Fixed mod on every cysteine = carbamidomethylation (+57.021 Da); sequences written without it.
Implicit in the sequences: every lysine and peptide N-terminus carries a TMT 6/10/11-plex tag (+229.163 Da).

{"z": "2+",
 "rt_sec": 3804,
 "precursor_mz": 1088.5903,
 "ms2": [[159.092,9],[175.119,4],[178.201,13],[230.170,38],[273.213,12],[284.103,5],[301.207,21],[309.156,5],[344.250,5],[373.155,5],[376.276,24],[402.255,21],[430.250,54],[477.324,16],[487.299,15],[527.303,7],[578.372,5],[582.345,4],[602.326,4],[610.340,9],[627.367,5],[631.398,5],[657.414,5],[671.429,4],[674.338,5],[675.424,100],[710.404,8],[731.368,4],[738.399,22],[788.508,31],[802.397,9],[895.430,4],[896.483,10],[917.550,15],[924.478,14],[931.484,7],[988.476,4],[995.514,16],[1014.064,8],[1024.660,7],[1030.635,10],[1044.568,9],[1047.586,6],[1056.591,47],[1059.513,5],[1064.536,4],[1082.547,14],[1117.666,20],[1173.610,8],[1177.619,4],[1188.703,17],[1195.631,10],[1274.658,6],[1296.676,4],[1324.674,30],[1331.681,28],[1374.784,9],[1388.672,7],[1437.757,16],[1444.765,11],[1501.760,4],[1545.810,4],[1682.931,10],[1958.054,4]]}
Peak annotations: 675.42 y4; 430.25 b2; 1056.59 precursor-64(2+); 230.17 whole tag; 788.51 y5; 1324.67 b10-64; 376.28 y1; 738.40 b5-64; 301.21 b1; 402.26 a2; 1117.67 y8; 1188.70 y9; 995.51 b7-64; 1437.76 b11-64; 477.32 y2; 917.55 y6; 1082.55 b8-64; 924.48 b6-64; 273.21 a1; 1030.64 y7; 1682.93 y13-64; 1195.63 b9-64; 610.34 b4-64; 159.09 imm W; 1374.78 y10; 802.40 b5; 1388.67 b10; 527.30 b3; 373.16 internal-PM(ox)Q; 674.34 b4; 578.37 y3; 1059.51 b7; 657.41 y4-18; 988.48 b6; 1501.76 b11
Peptide: AEPM(ox)QWASLELPTTK [0.99]
Formula: C92[13C]8H160N20[15N]2O29S
Error: +0.4 ppm
Matched intensity: 76%
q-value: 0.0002
Protein match: Cysteine and histidine-rich domain-containing protein 1 (Chordc1, Q9D1P4)
Location: 307-321
Protein's organism: Mus musculus
Neutral mass: 2175.166 Da

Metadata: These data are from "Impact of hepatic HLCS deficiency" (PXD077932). Source organism: Mus musculus. The sample: run type: fraction series; material: liver; genotype: Hlcs floxed; time: 24 h fasted; tmt mix: eGFP-injected control and iCre-injected Hlcs liver knockout; fraction: 5. Proteins were subjected to digestion with trypsin. The fragmentation method was HCD, and the measurements were made on Orbitrap Fusion Lumos.